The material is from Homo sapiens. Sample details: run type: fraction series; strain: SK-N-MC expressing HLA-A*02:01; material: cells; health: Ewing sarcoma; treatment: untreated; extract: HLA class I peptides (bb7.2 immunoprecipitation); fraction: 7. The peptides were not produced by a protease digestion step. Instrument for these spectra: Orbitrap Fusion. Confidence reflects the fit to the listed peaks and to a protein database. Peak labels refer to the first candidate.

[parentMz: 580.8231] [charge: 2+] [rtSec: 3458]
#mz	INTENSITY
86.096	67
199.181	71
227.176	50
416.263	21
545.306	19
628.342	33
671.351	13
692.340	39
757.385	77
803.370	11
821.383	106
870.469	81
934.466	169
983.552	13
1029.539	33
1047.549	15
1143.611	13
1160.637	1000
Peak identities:
m/z 416.263: y3
m/z 545.306: y4
m/z 692.340: y5
m/z 821.383: y6
m/z 934.466: y7
m/z 1047.549: y8
m/z 227.176: b2
m/z 1029.539: b8
m/z 628.342: y5-64
m/z 757.385: y6-64
m/z 803.370: y6-18
m/z 870.469: y7-64
m/z 983.552: y8-64
m/z 199.181: a2
m/z 1160.637: precursor
m/z 86.096: Imm-L/I
Best hit: LLIEM(+15.99)EQRL [99%]
PTMs: oxidation on M5
Chemical formula: C50H89N13O16S
Calculated mass: 1159.6271 Da
Precursor error: +3.9 ppm
Matched intensity: 99%
Backbone bonds with an ion: 7 of 8
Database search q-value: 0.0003
Source protein: Creatine kinase B-type (CKB, P12277)
Location: 359-367
Observed mass: 1159.632 Da
Order not shown by the fragments: Q7-R8